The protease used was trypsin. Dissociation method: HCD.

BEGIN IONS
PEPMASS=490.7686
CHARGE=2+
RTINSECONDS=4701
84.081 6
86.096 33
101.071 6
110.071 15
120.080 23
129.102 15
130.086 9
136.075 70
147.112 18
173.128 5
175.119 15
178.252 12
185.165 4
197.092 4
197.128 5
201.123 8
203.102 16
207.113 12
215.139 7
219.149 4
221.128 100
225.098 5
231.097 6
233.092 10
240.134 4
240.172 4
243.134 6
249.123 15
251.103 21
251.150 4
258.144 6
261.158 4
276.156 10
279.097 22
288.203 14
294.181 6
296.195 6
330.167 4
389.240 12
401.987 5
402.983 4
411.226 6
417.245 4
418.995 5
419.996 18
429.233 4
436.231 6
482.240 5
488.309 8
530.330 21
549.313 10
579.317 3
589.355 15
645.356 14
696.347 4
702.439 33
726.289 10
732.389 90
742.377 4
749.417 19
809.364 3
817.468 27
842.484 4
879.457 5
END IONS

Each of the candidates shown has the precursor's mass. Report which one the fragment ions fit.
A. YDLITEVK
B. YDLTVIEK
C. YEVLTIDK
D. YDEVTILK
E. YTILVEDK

Pick B, YDLTVIEK.

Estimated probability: 0.99
Fragment assignments: 84.08 -> imm K-NH3, 86.10 -> imm L/I, 129.10 -> y_1-H2O, 130.09 -> y_1-NH3, 136.08 -> imm Y, 147.11 -> y_1, 251.10 -> a_2, 258.14 -> y_2-H2O, 276.16 -> y_2, 279.10 -> b_2, 330.17 -> internal-DLT, 389.24 -> y_3, 429.23 -> internal-DLTV, 488.31 -> y_4, 589.36 -> y_5, 702.44 -> y_6, 817.47 -> y_7
Likely interfering peptide: TFSDIELR [z=2] - 175.12 -> y_1, 249.12 -> b_2, 288.20 -> y_2, 417.25 -> y_3, 530.33 -> y_4, 645.36 -> y_5, 732.39 -> y_6, 879.46 -> y_7